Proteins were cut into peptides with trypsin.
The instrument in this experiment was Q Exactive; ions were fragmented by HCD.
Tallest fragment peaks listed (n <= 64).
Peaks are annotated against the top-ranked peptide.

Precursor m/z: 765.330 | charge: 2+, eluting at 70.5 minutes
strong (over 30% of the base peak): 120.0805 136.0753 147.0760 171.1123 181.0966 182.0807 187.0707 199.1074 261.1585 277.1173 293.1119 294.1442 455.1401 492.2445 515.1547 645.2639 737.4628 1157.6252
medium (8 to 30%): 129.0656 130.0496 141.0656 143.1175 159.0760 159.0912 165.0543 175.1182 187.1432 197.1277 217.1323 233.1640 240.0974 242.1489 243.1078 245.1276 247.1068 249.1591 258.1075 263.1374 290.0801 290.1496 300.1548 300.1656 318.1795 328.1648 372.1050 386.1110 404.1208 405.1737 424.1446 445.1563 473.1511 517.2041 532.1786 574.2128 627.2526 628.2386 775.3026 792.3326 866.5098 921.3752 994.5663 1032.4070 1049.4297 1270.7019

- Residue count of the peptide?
  Number of residues: 12.

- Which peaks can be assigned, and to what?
  182.0807: y1 | 243.1078: b2 | 532.1786: b4 | 645.2639: b5 | 792.3326: b6 | 921.3752: b7 | 1049.4297: b8 | 293.1119: y2-H2O | 386.1110: b3-NH3 | 515.1547: b4-NH3 | 627.2526: b5-H2O | 628.2386: b5-NH3 | 775.3026: b6-NH3 | 1032.4070: b8-NH3 | 300.1548: int(LGE) | 404.1208: int(NC[+57.0215]E) | 405.1737: int(FEQ) | 517.2041: int(NC[+57.0215]EL) | 120.0805: immonium F | 136.0753: immonium Y

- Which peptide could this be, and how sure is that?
  QNC[+57.0215]ELFEQLGEY (very high)

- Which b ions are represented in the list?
  b2, b4, b5, b6, b7 and b8.

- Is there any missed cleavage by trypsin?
  No missed cleavages.

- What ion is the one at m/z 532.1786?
  m/z 532.1786: b4, the first 4 residues (QNCE), charge 1+.

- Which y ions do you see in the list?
  y1.